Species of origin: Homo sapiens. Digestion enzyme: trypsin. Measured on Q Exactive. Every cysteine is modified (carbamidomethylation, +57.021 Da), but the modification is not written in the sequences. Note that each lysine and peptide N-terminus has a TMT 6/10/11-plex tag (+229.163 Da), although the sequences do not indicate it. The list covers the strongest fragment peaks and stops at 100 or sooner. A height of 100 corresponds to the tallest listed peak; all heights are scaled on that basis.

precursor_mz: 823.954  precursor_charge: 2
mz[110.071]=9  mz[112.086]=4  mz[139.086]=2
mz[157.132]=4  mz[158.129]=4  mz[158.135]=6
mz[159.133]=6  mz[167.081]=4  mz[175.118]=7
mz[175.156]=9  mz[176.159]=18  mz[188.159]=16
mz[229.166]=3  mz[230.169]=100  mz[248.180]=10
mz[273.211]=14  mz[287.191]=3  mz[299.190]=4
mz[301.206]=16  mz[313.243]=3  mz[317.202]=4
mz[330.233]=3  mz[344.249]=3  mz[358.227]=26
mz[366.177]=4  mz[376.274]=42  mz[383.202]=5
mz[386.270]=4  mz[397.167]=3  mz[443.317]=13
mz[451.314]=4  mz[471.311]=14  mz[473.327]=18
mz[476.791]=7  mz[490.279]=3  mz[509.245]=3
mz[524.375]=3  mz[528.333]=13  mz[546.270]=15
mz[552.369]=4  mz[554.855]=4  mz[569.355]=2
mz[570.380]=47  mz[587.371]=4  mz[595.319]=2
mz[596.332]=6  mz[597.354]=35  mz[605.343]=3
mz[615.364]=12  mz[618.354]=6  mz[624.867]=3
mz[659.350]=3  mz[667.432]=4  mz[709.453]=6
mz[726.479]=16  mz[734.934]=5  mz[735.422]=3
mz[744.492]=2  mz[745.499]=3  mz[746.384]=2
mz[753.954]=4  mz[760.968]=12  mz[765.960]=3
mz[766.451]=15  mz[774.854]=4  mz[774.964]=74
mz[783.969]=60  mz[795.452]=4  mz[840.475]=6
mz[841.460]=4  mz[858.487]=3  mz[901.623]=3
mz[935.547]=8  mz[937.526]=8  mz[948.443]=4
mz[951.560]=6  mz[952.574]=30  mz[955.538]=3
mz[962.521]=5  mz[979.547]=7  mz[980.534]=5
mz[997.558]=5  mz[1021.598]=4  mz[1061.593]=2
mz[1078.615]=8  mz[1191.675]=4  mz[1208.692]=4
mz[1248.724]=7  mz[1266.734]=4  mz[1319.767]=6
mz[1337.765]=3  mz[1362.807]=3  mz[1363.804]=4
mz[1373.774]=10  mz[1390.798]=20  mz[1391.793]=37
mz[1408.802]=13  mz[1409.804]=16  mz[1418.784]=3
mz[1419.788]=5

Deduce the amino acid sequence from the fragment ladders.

The precursor's neutral mass is 1645.893 Da, given m/z 823.954 and charge 2+.

y ladder, starting at 19.018 for water plus a proton, read from the C-terminus:
y1 376.274: +357.256 = K(+229.16)
y2 473.327: +97.053 = P
y3 570.380: +97.053 = P
y4 726.479: +156.099 = R
y6 952.574: +226.095 = possibly E + P
From the final y ion to the full peptide (MH+): 694.33 = unidentified residues

b-ion series, N-terminus onward, starting at 1.007 (a proton):
b1 301.206: +300.199 = A with the terminal +229.16
b2 358.227: +57.021 = G
b3 471.311: +113.084 = L/I
b4 528.333: +57.022 = G

The complement of y 952.574 lies 167.00 from b 528.333: S(+79.97)

What the steps support is AGLGS[Phospho][226.095]RPPK; they leave the rest open. Leu and Ile weigh the same, so both are written L.

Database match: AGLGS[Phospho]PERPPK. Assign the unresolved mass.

- PE: calculated 226.095, observed 226.095
The peptide's calculated mass is 1645.896 Da.

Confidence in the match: 0.99
Annotation: 112.09 imm(R-NH3), 230.17 intact tag, 273.21 a1, 301.21 b1, 330.23 a2, 358.23 b2, 376.27 y1, 383.20 internal-PER, 443.32 a3, 471.31 b3, 473.33 y2, 476.79 y6++, 490.28 b8-H3PO4++, 528.33 b4, 552.37 y3-H2O, 570.38 y3, 597.35 b5-H3PO4, 624.87 y10-H3PO4++, 709.45 y4-NH3, 726.48 y4, 774.96 prec-H3PO4++, 935.55 y6-NH3, 952.57 y6, 979.55 b8-H3PO4, 1021.60 y7-H3PO4, 1078.62 y8-H3PO4, 1248.72 y10-H3PO4